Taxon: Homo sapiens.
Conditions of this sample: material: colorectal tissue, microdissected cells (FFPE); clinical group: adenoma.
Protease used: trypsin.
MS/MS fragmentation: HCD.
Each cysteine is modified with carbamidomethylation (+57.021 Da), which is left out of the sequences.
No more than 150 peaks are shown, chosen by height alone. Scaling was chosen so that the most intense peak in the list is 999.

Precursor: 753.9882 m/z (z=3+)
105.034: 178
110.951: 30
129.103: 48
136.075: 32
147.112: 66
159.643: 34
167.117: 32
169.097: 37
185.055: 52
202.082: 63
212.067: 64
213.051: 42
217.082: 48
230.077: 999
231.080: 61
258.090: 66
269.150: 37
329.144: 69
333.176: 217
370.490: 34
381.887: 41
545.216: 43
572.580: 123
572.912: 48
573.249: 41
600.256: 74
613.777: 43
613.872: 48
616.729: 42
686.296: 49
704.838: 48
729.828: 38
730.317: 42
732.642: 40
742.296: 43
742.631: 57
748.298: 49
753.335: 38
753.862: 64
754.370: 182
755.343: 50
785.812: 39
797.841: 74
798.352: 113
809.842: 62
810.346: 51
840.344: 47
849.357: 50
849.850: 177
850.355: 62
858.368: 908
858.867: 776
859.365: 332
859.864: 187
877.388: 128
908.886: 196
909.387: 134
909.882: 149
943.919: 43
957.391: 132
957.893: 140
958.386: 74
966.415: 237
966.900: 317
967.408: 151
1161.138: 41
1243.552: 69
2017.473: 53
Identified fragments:
m/z 147.112: y1+
m/z 333.176: y3+
m/z 877.388: y8+
m/z 1243.552: y12+
m/z 729.828: y14++
m/z 809.842: y15++
m/z 858.368: y16++
m/z 908.886: y17++
m/z 966.415: y18++
m/z 230.077: b2+
m/z 329.144: b3+
m/z 545.216: b5+
m/z 849.850: b16++
m/z 129.103: y1-H2O+
m/z 849.357: y16-H2O++
m/z 957.391: y18-H2O++
m/z 212.067: b2-H2O+
m/z 213.051: b2-NH3+
m/z 202.082: a2+
m/z 748.298: precursor-NH3+++
m/z 217.082: int. DT
m/z 258.090: int. PC
m/z 231.080: b2+ isotope
m/z 810.346: y15++ isotope
m/z 850.355: b16++ isotope
m/z 858.867: y16++ isotope
m/z 859.365: y16++ 2nd isotope
m/z 859.864: y16++ 3rd isotope
m/z 909.387: y17++ isotope
m/z 909.882: y17++ 2nd isotope
m/z 957.893: y18-H2O++ isotope
m/z 958.386: y18-H2O++ 2nd isotope
Proposed sequence: DNVDTPCSQASAHSDLNDGEK
Est. probability: 99%
Alternatives: none close
PTMs: only the fixed ones; Calculated monoisotopic mass: 2258.9346 Da; Bond coverage: 11 of 20; Observed mass: 2258.943 Da